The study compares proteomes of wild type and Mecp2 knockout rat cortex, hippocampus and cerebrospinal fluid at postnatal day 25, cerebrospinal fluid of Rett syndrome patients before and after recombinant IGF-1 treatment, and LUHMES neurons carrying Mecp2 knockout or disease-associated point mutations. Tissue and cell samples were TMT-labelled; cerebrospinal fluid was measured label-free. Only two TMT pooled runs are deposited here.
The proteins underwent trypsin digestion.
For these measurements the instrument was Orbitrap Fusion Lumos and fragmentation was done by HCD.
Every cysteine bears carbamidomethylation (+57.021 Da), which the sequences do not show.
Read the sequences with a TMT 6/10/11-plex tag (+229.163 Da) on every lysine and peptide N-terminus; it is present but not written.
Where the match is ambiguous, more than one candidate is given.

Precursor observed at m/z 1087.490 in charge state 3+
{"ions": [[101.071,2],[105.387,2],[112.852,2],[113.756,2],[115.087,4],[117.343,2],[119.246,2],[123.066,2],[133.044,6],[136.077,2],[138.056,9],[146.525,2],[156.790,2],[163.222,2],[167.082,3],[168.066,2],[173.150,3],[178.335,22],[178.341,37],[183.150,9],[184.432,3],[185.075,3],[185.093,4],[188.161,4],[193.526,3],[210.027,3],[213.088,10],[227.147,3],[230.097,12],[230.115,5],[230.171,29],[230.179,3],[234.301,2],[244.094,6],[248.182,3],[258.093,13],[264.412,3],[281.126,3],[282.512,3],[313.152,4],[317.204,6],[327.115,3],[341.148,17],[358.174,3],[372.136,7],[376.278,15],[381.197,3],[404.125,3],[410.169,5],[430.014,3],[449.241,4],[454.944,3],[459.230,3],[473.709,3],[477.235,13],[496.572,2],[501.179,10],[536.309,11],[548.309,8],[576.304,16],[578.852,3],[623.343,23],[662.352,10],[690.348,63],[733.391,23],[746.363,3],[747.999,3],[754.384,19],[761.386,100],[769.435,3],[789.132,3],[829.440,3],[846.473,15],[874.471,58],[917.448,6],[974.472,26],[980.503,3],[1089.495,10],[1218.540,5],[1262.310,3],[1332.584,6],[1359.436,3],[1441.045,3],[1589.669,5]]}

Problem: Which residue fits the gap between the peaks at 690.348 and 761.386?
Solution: It works out to 71.038, which fits alanine (A) (residue mass 71.037).

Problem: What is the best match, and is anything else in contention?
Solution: SCVNAIPDQCSPLPCNEDGYMSCK 99%

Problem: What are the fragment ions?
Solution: 376.278 (y_1) | 536.309 (y_2) | 623.343 (y_3) | 754.384 (y_4) | 917.448 (y_5) | 459.230 (y_5++) | 974.472 (y_6) | 1089.495 (y_7) | 1218.540 (y_8) | 1332.584 (y_9) | 1589.669 (y_11) | 317.204 (b_1) | 477.235 (b_2) | 576.304 (b_3) | 690.348 (b_4) | 761.386 (b_5) | 874.471 (b_6) | 449.241 (a_2) | 548.309 (a_3) | 662.352 (a_4) | 733.391 (a_5) | 846.473 (a_6) | 167.082 (internal SP-H2O) | 185.093 (internal SP) | 213.088 (internal PD) | 230.097 (internal PC-CO) | 244.094 (internal DQ) | 258.093 (internal PC) | 341.148 (internal PDQ) | 372.136 (internal PCN) | 404.125 (internal DQC) | 501.179 (internal PDQC) | 101.071 (immonium Q) | 133.044 (immonium C(cam)) | 136.077 (immonium Y) | 230.171 (cleaved tag)

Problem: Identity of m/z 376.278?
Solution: That peak, m/z 376.278, is y_1: the last residue (K), charge 1+.